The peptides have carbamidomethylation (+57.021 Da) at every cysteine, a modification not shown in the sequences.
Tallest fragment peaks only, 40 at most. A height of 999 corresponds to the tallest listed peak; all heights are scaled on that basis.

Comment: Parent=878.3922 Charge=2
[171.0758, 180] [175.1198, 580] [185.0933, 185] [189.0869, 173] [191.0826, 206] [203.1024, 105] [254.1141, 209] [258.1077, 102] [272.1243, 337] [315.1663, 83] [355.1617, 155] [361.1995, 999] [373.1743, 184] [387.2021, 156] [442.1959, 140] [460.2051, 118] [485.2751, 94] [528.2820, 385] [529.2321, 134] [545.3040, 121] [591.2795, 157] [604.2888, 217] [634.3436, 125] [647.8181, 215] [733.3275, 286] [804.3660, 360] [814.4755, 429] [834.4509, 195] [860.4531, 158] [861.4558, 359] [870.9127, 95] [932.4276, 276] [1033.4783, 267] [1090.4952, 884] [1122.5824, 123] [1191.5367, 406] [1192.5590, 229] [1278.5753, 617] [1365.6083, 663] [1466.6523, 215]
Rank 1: STTTSSTGTQAEQDWR
Match confidence: 99%
Mods: none; Theoretical neutral mass: 1754.7707 Da; Error: -0.5 ppm; Matched intensity: 65%; Bonds covered: 13 of 15; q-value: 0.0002; Organism: Streptomyces rimosus; Order not fixed by the main ion series: S1-T2, Q13-D14
Fragment annotation: 361.1995 y2, 1090.4952 y9, 1365.6083 y12, 1278.5753 y11, 175.1198 y1, 1191.5367 y10, 804.3660 y6, 272.1243 b3-H2O, 733.3275 y5, 932.4276 y7, 1033.4783 y8, 604.2888 y4, 1466.6523 y13, 185.0933 int. TT-H2O, 373.1743 b4-H2O, 171.0758 b2-H2O, 189.0869 b2, 460.2051 b5-H2O, 203.1024 int. TT, 258.1077 int. EQ

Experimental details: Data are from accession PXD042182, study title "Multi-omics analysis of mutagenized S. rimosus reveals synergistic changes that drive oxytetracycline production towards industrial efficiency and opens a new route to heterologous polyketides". Sampled organism(s): Streptomyces rimosus subsp. rimosus. The sample: material: cells. Cleaved with trypsin. The mass spectrometer used for acquisition was Q Exactive HF. Where isotope peaks gave a fragment's charge, it was converted to its singly charged m/z.